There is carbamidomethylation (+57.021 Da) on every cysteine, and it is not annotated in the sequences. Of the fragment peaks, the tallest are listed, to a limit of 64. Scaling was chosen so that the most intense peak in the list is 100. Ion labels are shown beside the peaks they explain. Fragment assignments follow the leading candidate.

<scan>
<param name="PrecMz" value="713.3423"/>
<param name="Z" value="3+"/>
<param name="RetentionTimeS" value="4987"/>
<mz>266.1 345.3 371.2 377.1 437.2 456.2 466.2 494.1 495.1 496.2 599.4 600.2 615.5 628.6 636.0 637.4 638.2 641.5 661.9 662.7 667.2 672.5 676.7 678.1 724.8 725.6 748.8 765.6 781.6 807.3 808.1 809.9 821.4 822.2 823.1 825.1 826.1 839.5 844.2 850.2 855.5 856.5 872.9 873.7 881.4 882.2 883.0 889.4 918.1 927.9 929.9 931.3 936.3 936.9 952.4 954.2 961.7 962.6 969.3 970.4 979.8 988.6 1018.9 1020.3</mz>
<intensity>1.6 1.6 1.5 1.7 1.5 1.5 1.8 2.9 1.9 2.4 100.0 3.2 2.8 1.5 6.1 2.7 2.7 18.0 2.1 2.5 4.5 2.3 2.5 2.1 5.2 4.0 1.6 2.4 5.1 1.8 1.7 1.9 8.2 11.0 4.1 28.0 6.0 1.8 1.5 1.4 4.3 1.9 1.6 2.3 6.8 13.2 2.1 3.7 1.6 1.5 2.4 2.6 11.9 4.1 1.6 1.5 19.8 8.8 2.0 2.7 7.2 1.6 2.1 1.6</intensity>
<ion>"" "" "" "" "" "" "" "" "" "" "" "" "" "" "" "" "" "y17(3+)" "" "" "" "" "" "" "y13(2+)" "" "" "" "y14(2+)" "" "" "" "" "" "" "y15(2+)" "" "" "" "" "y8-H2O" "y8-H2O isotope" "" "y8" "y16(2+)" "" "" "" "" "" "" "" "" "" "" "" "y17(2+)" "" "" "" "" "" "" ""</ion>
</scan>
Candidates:
  TDCLSLPSFEN[Deamidated]AIPMGEKK (prob. 0.95)
Mods: deamidation on N11; Matched intensity: 25%; Bond coverage: 6 of 18; Taxon: Homo sapiens

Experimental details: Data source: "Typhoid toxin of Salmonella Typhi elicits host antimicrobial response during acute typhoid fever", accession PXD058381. Species: Homo sapiens. Recorded for this sample: material: blood plasma, immunodepleted of 14 abundant proteins. Protease: trypsin. Acquisition details: instrument LTQ Orbitrap Elite, fragmentation CID. Fragment masses are of low resolution, good to about 0.5 m/z.